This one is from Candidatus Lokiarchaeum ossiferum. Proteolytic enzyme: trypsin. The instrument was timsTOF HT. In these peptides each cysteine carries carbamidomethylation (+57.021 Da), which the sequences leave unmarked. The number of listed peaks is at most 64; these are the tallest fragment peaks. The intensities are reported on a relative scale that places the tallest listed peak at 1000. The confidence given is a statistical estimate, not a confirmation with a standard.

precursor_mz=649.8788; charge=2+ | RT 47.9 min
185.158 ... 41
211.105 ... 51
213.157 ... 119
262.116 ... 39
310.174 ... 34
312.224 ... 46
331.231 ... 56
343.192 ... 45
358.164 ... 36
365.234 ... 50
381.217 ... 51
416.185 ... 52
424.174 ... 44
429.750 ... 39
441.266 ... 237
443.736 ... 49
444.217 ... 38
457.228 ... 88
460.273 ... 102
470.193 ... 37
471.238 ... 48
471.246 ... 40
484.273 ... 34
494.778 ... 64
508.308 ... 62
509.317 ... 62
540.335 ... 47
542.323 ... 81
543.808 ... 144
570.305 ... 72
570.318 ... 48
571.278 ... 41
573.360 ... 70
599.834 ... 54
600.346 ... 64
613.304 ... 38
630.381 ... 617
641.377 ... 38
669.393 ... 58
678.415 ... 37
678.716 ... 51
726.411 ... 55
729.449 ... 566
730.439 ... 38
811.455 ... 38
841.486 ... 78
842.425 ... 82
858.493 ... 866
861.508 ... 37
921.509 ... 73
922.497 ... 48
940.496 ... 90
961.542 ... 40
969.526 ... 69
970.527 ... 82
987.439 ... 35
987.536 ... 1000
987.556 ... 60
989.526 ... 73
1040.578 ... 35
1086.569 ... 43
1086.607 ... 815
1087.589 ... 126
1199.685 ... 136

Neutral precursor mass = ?
With 1.00728 as the proton mass, (m/z − 1.00728) × 2 = 1297.743 Da.

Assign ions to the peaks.
331.231 y3 +AIK | 460.273 y4 +E | 573.360 y5 +L | 630.381 y6 +G | 729.449 y7 +V | 365.234 y7(2+) | 858.493 y8 +E | 429.750 y8(2+) | 987.536 y9 +E | 1086.607 y10 +V | 543.808 y10(2+) | 1199.685 y11 +L | 600.346 y11(2+) | 213.157 b2 +VL | 312.224 b3 +V | 441.266 b4 +E | 570.318 b5 +E | 669.393 b6 +V | 726.411 b7 +G | 969.526 y9-H2O | 970.527 y9-NH3 | 641.377 precursor-NH3(2+) | 457.228 internal VEEV | 471.246 internal LVEE

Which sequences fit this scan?
VLVEEVGLEAIK (firm, 99%)

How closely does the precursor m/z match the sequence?
Theoretical m/z = 649.8819, thus error = -4.8 ppm.

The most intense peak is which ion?
At m/z 987.536 the ion is y9, which denotes the last 9 residues (EEVGLEAIK), charge 1+.

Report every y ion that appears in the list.
y3, y4, y5, y6, y7, y8, y9, y10 and y11.

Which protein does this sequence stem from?
H(2):CoB-CoM heterodisulfide,ferredoxin reductase subunit B (NEF87_001640, A0ABY6HPB2), residues 125 to 136.